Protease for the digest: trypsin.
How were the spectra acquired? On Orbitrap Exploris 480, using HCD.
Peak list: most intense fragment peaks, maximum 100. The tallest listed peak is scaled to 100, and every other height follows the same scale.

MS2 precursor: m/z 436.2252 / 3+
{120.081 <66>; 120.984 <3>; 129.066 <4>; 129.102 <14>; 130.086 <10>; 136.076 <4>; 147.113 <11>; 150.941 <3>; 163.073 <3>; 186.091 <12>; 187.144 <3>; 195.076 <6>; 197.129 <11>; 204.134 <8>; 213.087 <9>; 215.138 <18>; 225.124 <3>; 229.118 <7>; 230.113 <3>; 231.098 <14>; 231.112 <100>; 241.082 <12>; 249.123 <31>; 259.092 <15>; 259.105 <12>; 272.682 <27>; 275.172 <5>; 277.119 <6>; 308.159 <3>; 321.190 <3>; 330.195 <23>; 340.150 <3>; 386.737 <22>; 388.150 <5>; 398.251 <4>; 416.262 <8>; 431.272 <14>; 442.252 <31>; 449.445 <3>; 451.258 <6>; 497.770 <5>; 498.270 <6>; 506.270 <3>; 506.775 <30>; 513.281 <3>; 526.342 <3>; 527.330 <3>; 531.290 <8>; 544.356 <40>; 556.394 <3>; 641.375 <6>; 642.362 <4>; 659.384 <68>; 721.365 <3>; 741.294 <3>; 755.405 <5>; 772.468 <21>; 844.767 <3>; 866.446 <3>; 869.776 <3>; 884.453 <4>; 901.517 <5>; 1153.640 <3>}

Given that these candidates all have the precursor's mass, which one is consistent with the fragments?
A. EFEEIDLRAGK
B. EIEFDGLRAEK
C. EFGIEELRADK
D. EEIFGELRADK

A, namely EFEEIDLRAGK.

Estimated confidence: near certain
Annotation: 120.08 Imm-F; 129.07 int AG; 129.10 y1-H2O; 130.09 y1-NH3; 147.11 y1; 204.13 y2; 229.12 int ID; 231.10 int EE-CO; 241.08 int EE-H2O; 249.12 a2; 259.09 int EE; 259.11 b2-H2O; 272.68 y5++; 275.17 y3; 277.12 b2; 321.19 y6-H2O++; 330.20 y6++; 386.74 y7++; 388.15 b3-H2O; 398.25 int LRAG; 431.27 y4; 442.25 y8-H2O++; 451.26 y8++; 506.78 y9-H2O++; 527.33 y5-NH3; 544.36 y5; 641.38 y6-H2O; 642.36 y6-NH3; 659.38 y6; 772.47 y7; 901.52 y8